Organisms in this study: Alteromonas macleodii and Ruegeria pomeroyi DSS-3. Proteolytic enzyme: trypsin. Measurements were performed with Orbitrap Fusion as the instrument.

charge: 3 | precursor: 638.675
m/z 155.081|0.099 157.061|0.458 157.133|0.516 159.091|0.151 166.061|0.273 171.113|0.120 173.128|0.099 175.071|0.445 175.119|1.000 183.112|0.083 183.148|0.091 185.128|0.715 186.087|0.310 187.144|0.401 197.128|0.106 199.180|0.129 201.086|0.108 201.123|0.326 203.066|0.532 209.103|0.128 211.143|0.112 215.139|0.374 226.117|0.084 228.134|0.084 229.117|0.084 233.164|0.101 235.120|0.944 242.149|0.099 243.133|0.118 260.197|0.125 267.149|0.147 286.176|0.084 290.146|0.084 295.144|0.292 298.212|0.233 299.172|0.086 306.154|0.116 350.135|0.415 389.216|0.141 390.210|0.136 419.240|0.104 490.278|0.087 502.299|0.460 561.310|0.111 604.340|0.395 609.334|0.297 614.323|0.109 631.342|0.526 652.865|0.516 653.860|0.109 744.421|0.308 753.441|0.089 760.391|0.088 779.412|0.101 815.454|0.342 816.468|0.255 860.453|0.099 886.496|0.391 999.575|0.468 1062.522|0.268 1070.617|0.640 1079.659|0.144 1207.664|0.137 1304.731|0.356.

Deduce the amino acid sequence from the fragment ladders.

Precursor: m/z 638.675; charge: 3+; neutral mass: 1913.003 Da.

y series | from C-terminus | start H2O + H+ (19.018):
y1 175.119: +156.101 = R
y2 290.146: +115.027 = D
y3 389.216: +99.070 = V
y4 502.299: +113.083 = L/I
y5 631.342: +129.043 = E
y6 744.421: +113.079 = L/I
y7 815.454: +71.033 = A
y8 886.496: +71.042 = A
y9 999.575: +113.079 = L/I
y10 1070.617: +71.042 = A
y11 1207.664: +137.047 = H
y12 1304.731: +97.067 = P
The last y ion falls 609.28 short of MH+, which corresponds to an unread stretch

b ladder as read from the N-terminus, with a proton (1.007) as the base:
b2 203.066: +202.059 = possibly A + M, or D + S (order not shown)
b3 350.135: +147.069 = F

b 350.135 plus y 1304.731 differs from the neutral mass plus two protons by 260.15 = possibly F + L/I (order not shown)

These steps get as far as [202.059 Da]F[260.15 Da]PHALAALELVDR, leaving the gaps open. L stands for leucine or isoleucine, which have the same mass.

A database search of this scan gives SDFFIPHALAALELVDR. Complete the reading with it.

SD weighs 202.059, for the gap of 202.059.
FI weighs 260.152, for the gap of 260.15.
The whole peptide comes to 1913.005 Da, against 1913.003 measured.

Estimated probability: 99%
Labelled peaks:
m/z 157.133: internal-AL-CO
m/z 175.071: a2
m/z 175.119: y1
m/z 183.148: internal-IP-CO
m/z 185.128: internal-AL
m/z 203.066: b2
m/z 209.103: internal-HA
m/z 211.143: internal-IP
m/z 215.139: internal-LE-CO
m/z 235.120: internal-PH
m/z 243.133: internal-LE
m/z 267.149: internal-FF-CO
m/z 290.146: y2
m/z 295.144: internal-FF
m/z 306.154: internal-PHA
m/z 350.135: b3
m/z 389.216: y3
m/z 419.240: internal-IPHA
m/z 490.278: internal-PHALA
m/z 502.299: y4
m/z 561.310: internal-PHALAA
m/z 604.340: y11(2+)
m/z 614.323: y5-NH3
m/z 631.342: y5
m/z 652.865: y12(2+)
m/z 744.421: y6
m/z 815.454: y7
m/z 886.496: y8
m/z 999.575: y9
m/z 1070.617: y10
m/z 1207.664: y11
m/z 1304.731: y12